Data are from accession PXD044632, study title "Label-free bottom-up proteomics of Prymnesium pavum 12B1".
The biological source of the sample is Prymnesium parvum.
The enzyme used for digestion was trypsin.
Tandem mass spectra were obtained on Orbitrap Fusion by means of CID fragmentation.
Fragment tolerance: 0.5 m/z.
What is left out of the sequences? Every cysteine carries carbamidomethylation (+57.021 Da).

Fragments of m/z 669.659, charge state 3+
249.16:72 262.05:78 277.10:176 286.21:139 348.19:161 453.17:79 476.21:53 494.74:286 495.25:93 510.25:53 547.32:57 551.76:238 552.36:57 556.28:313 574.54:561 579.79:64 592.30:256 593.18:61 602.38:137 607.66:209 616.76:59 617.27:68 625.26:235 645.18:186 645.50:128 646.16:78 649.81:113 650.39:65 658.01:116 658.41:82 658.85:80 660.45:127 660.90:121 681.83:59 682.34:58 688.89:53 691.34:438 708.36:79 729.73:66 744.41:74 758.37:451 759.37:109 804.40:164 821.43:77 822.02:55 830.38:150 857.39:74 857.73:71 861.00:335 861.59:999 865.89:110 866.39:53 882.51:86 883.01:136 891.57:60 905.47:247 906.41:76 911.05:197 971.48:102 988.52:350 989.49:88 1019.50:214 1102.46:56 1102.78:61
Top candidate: FEAPEALFNPSLVDSDQK [99%]
Modified residues: none
Calculated mass: 2005.9633 Da
Matched intensity: 52%
Bonds covered: 10 of 17
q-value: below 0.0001
Protein match: Actin-related protein 2 (AB1Y20_006427, A0AB34J371)
Residues: 255-272
Protein's organism: Prymnesium parvum
Precursor neutral mass: 2005.955 Da
Order taken from the database: F1-E2, P4-A6, D14-K18
Fragment ions:
| m/z | ion |
|---|---|
| 249.16 | a2 |
| 277.10 | b2 |
| 348.19 | b3 |
| 494.74 | y9++ |
| 510.25 | b9++ |
| 551.76 | y10++ |
| 556.28 | b5-H2O |
| 592.30 | y5 |
| 593.18 | y5 M+1 |
| 602.38 | b11++ |
| 625.26 | y11++ |
| 645.18 | b6 |
| 649.81 | b12-H2O++ |
| 681.83 | y12++ |
| 691.34 | y6 |
| 758.37 | b7 |
| 759.37 | b7 M+1 |
| 804.40 | y7 |
| 821.43 | y15-H2O++ |
| 830.38 | y15++ |
| 865.89 | y16++ |
| 891.57 | y8 |
| 905.47 | b8 |
| 906.41 | b8 M+1 |
| 971.48 | y9-NH3 |
| 988.52 | y9 |
| 989.49 | y9 M+1 |
| 1019.50 | b9 |
| 1102.46 | y10 |